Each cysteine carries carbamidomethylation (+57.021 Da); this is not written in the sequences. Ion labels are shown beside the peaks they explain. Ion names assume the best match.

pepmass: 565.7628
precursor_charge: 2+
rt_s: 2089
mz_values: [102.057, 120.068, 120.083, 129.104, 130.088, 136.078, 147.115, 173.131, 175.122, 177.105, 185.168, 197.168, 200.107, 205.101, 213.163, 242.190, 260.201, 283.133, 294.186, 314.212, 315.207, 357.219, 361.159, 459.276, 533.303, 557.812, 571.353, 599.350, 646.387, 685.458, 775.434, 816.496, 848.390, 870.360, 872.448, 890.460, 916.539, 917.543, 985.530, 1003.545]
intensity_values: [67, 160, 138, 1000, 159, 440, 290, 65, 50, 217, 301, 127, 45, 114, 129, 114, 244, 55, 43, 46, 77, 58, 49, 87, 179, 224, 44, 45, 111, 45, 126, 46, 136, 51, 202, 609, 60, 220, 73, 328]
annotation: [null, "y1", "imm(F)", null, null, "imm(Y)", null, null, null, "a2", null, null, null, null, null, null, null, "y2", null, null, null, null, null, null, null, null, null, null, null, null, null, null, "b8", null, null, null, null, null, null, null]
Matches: {"GFADKEEAYT": "tentative, 60%"}
Observed mass: 1129.511 Da

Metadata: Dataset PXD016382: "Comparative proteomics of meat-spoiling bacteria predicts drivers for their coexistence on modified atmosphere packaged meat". Protease: trypsin. Instrument and fragmentation method: Q Exactive HF-X, HCD.